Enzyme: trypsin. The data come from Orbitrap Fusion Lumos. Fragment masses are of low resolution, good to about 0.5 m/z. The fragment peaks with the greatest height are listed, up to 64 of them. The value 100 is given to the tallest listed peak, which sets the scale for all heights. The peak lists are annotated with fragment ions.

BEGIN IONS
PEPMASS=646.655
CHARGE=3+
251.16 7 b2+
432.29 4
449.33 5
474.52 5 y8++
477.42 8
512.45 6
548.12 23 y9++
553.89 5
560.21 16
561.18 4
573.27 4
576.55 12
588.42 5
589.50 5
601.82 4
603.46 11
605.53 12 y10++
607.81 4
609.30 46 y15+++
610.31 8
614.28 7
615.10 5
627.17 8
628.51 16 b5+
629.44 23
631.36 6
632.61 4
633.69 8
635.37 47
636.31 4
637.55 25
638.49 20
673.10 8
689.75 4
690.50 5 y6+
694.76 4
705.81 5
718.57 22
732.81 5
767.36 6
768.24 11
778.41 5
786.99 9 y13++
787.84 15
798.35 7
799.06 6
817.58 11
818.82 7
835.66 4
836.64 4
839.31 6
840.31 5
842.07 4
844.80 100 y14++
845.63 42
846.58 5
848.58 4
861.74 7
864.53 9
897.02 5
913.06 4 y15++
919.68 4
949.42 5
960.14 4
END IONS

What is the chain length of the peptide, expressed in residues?
A total of 16 residues.

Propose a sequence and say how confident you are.
* LHDYVTDFEKEELTAK: 99%

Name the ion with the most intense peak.
m/z 844.80 is y14++: the last 14 residues (DYVTDFEKEELTAK), charge 2+.

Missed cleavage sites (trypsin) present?
n = 1; after K10.

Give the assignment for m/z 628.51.
The ion at m/z 628.51 is b5+, corresponding to the first 5 residues (LHDYV), charge 1+.